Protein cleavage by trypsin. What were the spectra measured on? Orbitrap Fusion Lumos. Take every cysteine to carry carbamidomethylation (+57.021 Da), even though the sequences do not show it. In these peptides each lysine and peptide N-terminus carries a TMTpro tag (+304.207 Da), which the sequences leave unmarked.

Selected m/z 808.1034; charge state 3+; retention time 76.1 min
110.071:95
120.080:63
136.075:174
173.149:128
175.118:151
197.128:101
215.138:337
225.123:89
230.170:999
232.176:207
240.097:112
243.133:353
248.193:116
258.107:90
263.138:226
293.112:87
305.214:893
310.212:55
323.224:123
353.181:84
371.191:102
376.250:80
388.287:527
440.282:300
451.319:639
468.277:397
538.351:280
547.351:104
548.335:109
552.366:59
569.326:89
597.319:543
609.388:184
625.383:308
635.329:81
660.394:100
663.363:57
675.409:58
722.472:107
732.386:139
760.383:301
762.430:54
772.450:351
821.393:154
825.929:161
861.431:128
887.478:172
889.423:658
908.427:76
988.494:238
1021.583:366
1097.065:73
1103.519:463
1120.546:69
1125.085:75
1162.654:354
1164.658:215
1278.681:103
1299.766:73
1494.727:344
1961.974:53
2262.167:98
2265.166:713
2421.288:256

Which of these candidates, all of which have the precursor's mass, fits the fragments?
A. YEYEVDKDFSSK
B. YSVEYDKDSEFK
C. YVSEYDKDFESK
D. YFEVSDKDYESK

A
A count of matched b and y ions gives 13 for A, 2 for B, 3 for C and 3 for D.

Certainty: high
Fragment assignments:
m/z 451.319: y1+
m/z 538.351: y2+
m/z 625.383: y3+
m/z 772.450: y4+
m/z 887.478: y5+
m/z 660.394: y6++
m/z 468.277: b1+
m/z 597.319: b2+
m/z 760.383: b3+
m/z 889.423: b4+
m/z 988.494: b5+
m/z 1103.519: b6+
m/z 825.929: b8++
m/z 440.282: a1+
m/z 569.326: a2+
m/z 732.386: a3+
m/z 861.431: a4+
m/z 663.363: DKD internal
m/z 762.430: VDKD internal
m/z 120.080: imm F
m/z 136.075: imm Y
m/z 305.214: cleaved tag